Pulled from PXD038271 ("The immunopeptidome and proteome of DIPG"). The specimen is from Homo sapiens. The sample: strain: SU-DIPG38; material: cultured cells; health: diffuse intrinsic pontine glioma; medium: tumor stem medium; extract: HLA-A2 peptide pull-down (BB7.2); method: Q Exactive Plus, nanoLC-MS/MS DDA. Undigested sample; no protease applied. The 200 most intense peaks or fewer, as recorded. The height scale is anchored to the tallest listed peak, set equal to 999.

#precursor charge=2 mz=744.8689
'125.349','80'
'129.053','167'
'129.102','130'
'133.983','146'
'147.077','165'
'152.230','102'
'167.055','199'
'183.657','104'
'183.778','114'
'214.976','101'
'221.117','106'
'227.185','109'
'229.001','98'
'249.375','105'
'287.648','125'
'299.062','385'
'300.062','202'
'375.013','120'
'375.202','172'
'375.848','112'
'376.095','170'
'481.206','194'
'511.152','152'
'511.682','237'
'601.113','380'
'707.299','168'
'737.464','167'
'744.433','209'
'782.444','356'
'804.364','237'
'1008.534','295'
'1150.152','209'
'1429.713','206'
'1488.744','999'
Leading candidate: (+42.01)-ATEHPEPPKAELQ
Reliability: good, 90%
PTMs: acetylation on the N-terminus; Monoisotopic mass: 1487.7256 Da; Matched intensity: 35%; Bond coverage: 4 of 12; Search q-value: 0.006; Species: Homo sapiens; Neutral mass: 1487.723 Da; Residues the ladder does not order: A1-H4, P5-E6, P8-L12
Ions assigned: 147.077 [y(1)], 782.444 [y(7)], 1008.534 [y(9)], 481.206 [b(4)], 707.299 [b(6)], 804.364 [b(7)], 1488.744 [p]